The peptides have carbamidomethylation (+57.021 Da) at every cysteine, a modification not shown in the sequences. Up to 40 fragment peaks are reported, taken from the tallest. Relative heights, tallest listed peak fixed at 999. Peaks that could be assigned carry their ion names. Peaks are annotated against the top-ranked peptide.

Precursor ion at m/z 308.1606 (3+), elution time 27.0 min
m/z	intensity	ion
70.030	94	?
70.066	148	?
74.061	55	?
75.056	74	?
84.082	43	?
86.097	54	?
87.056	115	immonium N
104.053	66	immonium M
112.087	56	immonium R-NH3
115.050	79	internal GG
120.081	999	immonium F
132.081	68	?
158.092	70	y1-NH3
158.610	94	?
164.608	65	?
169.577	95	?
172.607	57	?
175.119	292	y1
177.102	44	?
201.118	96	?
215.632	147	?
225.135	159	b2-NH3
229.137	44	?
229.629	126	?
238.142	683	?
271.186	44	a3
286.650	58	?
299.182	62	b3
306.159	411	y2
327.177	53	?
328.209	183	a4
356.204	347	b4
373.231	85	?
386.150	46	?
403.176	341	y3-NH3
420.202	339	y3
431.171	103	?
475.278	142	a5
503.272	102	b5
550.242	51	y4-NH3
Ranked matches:
1) GR[Dimethyl]GGFNMR: highly likely, 85%
Modified residues: dimethylation on R2; Chemical formula: C38H63N15O10S; Share of listed intensity explained: 62%; Backbone bonds with an ion: 5 of 7; Source protein: Heterogeneous nuclear ribonucleoprotein U (HNRNPU, Q00839); Stretches of unproven order: G1-G3

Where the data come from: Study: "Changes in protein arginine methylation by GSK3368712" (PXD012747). In terms of species, the sample is from Homo sapiens. Protein cleavage by trypsin. The data were collected using HCD fragmentation.